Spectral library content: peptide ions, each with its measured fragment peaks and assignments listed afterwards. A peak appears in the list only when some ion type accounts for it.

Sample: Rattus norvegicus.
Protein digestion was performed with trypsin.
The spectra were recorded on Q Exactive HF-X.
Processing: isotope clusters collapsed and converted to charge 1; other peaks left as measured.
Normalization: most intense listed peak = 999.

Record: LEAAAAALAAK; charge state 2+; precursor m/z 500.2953
102.056 132 imm E
115.087 70 int. AA-CO
129.102 243 y1-H2O
130.087 48 y1-NH3
143.081 104 int. AA
147.113 106 y1
214.119 136 int. AAA
215.139 999 a2
218.149 107 y2
243.134 647 b2
256.165 135 int. AAL
285.156 184 int. AAAA
289.188 192 y3
314.169 163 b3
327.203 171 int. AAAL
402.271 166 y4
473.308 148 y5
544.347 171 y6
615.381 233 y7
686.419 200 y8
757.458 448 y9
886.505 109 y10
Estimated probability: 99%

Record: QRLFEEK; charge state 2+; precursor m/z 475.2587
102.056 343 imm E
120.081 237 imm F
129.102 999 y1-H2O
130.087 625 y1-NH3
147.113 648 y1
258.146 474 y2-H2O
268.140 115 b2-NH3
276.154 180 y2
285.167 106 b2
387.188 89 y3-H2O
398.250 86 b3
466.255 95 precursor-H2O 2+
466.753 121 precursor-NH3 2+
528.296 108 b4-NH3
545.322 227 b4
646.370 227 a5
656.353 75 b5-H2O
657.340 153 b5-NH3
674.362 686 b5
775.415 232 a6
803.402 378 b6
Estimated probability: 98%

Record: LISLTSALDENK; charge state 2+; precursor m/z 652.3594
102.056 55 imm E
129.103 275 y1-H2O
130.087 95 y1-NH3
147.113 163 y1
173.129 204 int. IS-CO
187.144 68 int. LT-CO
199.181 999 a2
201.124 150 int. IS
215.140 75 int. LT
227.176 285 b2
229.117 47 int. LD
261.156 161 y2
296.198 169 b3-H2O
314.207 138 b3
372.188 116 y3-H2O
390.201 92 y3
505.224 171 y4
618.312 134 y5
689.348 129 y6
776.378 184 y7
877.431 282 y8
990.512 67 y9
1059.530 69 y10-H2O
1077.546 404 y10
Estimated probability: 99%

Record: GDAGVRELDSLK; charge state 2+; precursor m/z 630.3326
129.102 657 y1-H2O
130.086 669 y1-NH3
147.113 999 y1
173.056 77 b2
173.128 96 int. SL-CO
201.123 48 int. SL
260.197 147 y2
347.229 307 y3
462.254 50 y4
685.322 52 b7
798.408 61 b8
843.454 46 y7-NH3
913.444 818 b9
972.470 61 a10
982.455 213 b10-H2O
1000.469 579 b10
1016.557 67 y9
1069.584 64 y10-H2O
1085.560 264 a11
1087.608 450 y10
1113.555 159 b11
Estimated probability: 99%

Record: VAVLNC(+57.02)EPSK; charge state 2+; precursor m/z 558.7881
102.055 138 imm E
129.102 412 y1-H2O
130.086 322 y1-NH3
143.118 741 a2
147.113 437 y1
171.113 999 b2
185.165 525 int. VL-CO
213.161 162 int. VL
228.133 138 int. LN
234.143 101 y2
270.185 209 b3
313.190 185 y3-H2O
331.198 870 y3
620.275 179 y5
734.312 618 y6
847.399 602 y7
946.459 242 y8
1017.515 198 y9
Estimated probability: 99%